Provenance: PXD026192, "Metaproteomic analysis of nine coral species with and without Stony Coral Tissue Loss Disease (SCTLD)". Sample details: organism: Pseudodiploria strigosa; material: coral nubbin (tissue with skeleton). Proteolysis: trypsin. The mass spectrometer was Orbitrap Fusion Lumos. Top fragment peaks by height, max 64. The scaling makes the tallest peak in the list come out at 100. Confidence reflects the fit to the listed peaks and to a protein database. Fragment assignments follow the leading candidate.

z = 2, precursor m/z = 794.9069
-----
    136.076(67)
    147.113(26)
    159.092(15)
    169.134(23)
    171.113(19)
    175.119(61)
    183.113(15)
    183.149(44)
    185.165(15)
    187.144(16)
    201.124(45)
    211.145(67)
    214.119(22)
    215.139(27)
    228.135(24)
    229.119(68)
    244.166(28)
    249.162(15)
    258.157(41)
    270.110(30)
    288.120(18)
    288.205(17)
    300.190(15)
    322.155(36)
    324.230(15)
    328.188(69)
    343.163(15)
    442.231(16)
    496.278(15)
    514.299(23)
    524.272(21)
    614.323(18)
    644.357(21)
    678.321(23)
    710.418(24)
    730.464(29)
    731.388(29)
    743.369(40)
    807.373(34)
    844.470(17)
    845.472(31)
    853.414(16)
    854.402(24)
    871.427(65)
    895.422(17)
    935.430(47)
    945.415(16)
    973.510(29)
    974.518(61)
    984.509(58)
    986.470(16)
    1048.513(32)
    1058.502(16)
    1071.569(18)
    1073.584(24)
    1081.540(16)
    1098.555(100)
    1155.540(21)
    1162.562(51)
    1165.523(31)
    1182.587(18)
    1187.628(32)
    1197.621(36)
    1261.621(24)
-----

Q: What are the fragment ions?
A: y_1 at 175.119; a_2 at 201.124; b_2 at 229.119; y_2-CH4SO at 258.157; a_3 at 300.190; y_2 at 322.155; b_3 at 328.188; b_5-NH3 at 524.272; y_5 at 678.321; y_6-CH4SO at 743.369; y_6 at 807.373; y_7-CH4SO at 871.427; y_7 at 935.430; y_8-CH4SO at 984.509; y_8 at 1048.513; y_9-CH4SO at 1098.555; y_9 at 1162.562; y_10-CH4SO at 1197.621; y_10 at 1261.621

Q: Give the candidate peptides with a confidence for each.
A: LDVVNLQEQLDM(+15.99)R
Conf.: 99%

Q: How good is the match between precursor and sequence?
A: Against the calculated m/z of 794.9036, the error is +4.1 ppm.

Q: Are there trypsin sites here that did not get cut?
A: No, none.

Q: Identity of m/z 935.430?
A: The m/z 935.430 peak is y_7, meaning the last 7 residues (QEQLDMR), charge 1+.

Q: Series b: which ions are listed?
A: b2 and b3.